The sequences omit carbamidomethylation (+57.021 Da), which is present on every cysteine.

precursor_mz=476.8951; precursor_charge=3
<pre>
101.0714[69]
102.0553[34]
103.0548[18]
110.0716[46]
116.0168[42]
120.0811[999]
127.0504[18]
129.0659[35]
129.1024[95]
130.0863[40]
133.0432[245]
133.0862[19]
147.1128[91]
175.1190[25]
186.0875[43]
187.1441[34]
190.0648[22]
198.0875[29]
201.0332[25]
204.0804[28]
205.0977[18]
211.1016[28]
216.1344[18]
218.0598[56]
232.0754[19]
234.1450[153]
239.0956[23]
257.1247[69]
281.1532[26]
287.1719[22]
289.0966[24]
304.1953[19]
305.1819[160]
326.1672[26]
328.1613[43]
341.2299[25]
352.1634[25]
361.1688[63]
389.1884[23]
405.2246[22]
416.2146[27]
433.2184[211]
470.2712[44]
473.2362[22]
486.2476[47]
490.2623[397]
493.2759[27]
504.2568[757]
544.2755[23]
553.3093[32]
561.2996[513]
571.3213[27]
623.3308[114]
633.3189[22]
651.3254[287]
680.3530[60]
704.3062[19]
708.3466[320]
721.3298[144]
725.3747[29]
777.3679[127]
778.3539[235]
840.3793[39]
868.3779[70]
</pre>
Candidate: RFEAFGCAGQASK
Certainty: firm
Calculated mass: 1427.6616 Da; Explained intensity: 90%; Bonds covered: 9 of 12; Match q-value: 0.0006; Measured neutral mass: 1427.663 Da; Residues the ladder does not order: R1-E3, G9-Q10
Interpreted peaks: immonium Q (101.0714); immonium E (102.0553); immonium F (120.0811); int AG (129.0659); y1-H2O (129.1024); y1-NH3 (130.0863); immonium C(cam) (133.0432); y1 (147.1128); int GQ (186.0875); int GC-CO (190.0648); int CA-CO (204.0804); int FG (205.0977); y2-H2O (216.1344); int GC (218.0598); int CA (232.0754); y2 (234.1450); int AGQ (257.1247); y6^2 (281.1532); y3-H2O (287.1719); int GCA (289.0966); y3 (305.1819); b5^2 (326.1672); int AGQA (328.1613); y7-H2O^2 (352.1634); y7^2 (361.1688); a3 (405.2246); y4-NH3 (416.2146); b3 (433.2184); y5-NH3 (473.2362); b4-H2O (486.2476); y5 (490.2623); b4 (504.2568); y6-NH3 (544.2755); y6 (561.2996); a5 (623.3308); b5-H2O (633.3189); b5 (651.3254); a6 (680.3530); y7-NH3 (704.3062); b6 (708.3466); y7 (721.3298); y8 (778.3539); a7 (840.3793); b7 (868.3779)

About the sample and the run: Origin (species): Cupriavidus necator H16. Recorded for this sample: strain: H16 (DSM 428); genome: GCA_000009285.2; material: whole cells; setting: chemostat steady state; medium: minimal medium, ammonium limitation (fructose carbon source); dilution rate: 0.20 per hour. The enzyme used for digestion was trypsin. Recorded with HCD fragmentation (instrument: Q Exactive HF).